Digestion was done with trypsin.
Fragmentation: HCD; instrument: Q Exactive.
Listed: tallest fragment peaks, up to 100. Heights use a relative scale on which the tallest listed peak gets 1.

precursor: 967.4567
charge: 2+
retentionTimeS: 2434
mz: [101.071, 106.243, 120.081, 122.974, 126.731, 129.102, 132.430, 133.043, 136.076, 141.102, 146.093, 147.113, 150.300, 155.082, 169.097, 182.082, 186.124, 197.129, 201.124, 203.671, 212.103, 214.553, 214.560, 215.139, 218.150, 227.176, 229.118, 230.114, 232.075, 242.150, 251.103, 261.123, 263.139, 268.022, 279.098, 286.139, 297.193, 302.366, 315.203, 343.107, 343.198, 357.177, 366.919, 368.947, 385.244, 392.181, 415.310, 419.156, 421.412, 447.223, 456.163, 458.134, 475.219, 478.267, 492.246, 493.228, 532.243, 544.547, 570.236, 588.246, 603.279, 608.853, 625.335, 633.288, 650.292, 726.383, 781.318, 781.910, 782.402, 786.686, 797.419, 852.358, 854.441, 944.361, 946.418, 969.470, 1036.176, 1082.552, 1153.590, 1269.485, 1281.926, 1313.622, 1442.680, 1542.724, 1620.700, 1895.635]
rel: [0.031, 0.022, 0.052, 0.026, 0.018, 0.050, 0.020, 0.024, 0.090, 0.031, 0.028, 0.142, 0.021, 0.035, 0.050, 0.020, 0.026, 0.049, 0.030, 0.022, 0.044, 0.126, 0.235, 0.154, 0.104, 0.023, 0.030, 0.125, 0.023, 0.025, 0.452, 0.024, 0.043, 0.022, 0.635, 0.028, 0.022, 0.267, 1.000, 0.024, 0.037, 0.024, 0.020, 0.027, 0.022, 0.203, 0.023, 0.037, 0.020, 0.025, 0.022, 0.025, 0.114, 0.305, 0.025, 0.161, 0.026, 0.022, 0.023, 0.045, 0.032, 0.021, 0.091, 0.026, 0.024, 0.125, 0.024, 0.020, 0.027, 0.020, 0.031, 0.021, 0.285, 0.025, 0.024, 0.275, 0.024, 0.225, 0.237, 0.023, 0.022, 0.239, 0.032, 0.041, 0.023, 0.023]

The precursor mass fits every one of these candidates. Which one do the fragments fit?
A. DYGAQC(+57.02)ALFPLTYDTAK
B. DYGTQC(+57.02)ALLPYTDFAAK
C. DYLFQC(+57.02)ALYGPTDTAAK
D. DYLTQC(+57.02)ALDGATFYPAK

D - DYLTQC(+57.02)ALDGATFYPAK. How many b and y ions does each candidate match? 3 for A, 3 for B, 5 for C and 18 for D.

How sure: 99%
Assigned peaks: y1+ +K = 147.113, y2+ +A = 218.150, y3+ +P = 315.203, y4+ +Y = 478.267, y5+ +F = 625.335, y6+ +T = 726.383, y7+ +A = 797.419, y8+ +G = 854.441, y9+ +D = 969.470, y10+ +L = 1082.552, y11+ +A = 1153.590, y12+ +C(+57.02) = 1313.622, y14+ +TQ = 1542.724, b2+ +DY = 279.098, b3+ +L = 392.181, b4+ +T = 493.228, b6+ +QC(+57.02) = 781.318, b7+ +A = 852.358, y1-H2O+ = 129.102, y2-NH3+ = 201.124, y3-H2O+ = 297.193, b4-H2O+ = 475.219, b5-H2O+ = 603.279, a2+ = 251.103, int. PA-CO = 141.102, int. PA = 169.097, int. LT-H2O = 197.129, int. TQ-H2O = 212.103, int. LT = 215.139, int. LD = 229.118, int. TQ = 230.114, int. C(+57.02)A = 232.075, int. YP = 261.123, int. LDG = 286.139, int. LTQ = 343.198, int. ALDG = 357.177, immonium Q = 101.071, immonium F = 120.081, immonium C(cam) = 133.043, immonium Y = 136.076